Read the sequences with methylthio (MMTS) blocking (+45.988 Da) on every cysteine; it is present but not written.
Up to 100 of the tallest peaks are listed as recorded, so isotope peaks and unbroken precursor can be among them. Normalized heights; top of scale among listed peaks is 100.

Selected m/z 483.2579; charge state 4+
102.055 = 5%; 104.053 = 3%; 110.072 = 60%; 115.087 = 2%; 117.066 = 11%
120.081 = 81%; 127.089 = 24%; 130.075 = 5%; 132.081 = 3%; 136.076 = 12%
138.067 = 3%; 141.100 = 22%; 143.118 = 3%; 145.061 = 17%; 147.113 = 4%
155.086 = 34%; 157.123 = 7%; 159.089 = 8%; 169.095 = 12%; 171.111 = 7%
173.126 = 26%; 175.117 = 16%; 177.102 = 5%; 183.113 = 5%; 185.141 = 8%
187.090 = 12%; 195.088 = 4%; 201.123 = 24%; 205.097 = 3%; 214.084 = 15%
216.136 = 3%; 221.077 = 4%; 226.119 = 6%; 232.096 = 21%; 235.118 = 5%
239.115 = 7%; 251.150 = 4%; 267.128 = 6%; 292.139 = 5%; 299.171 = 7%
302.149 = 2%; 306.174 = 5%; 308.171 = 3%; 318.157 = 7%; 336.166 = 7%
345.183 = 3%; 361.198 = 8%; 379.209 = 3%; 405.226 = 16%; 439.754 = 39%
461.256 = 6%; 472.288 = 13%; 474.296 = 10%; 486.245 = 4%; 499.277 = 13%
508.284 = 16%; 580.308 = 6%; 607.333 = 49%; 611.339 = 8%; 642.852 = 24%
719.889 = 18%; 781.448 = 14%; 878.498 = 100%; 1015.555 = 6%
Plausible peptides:
1) SGSLFGPAPTHPGLHIWR (confidence 99%)
Mods: none; Elemental formula: C90H132N26O22; Precursor mass error: +0.8 ppm; Explained intensity: 70%; From protein: Macrophage-capping protein (CAPG, A0A8V0ZG34); Position in protein: 153-170; Taxon: Gallus gallus; Residues whose order the peaks leave open: S1-G2, P9-T10, G13-L14
Identified fragments: immonium H (110.072) | a2 (117.066) | immonium F (120.081) | b2 (145.061) | y1 (175.117) | internal FG-28 (177.102) | internal SL-18 (183.113) | internal SL (201.123) | internal FG (205.097) | b3-18 (214.084) | internal GPA (226.119) | b3 (232.096) | internal HP (235.118) | internal TH (239.115) | internal LH (251.150) | internal HPG (292.139) | internal FGP (302.149) | y4^2 (306.174) | internal GLH (308.171) | internal PTH-18 (318.157) | internal PTH (336.166) | b4 (345.183) | y2 (361.198) | y10^3 (405.226) | y7^2 (439.754) | y12^3 (461.256) | b15^3 (486.245) | y8^2 (508.284) | y10^2 (607.333) | y4 (611.339) | y11^2 (642.852) | y13^2 (719.889) | y6 (781.448) | y7 (878.498) | y8 (1015.555)

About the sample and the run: Sampled organism(s): Gallus gallus. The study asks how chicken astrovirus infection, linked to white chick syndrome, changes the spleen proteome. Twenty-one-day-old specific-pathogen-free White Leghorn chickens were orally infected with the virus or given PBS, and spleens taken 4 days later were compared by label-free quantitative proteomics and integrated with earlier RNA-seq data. Sample details: strain: specific-pathogen-free White Leghorn; material: spleen; time: 4 days post-infection. Proteins were cut into peptides with trypsin. These spectra were measured on Q Exactive.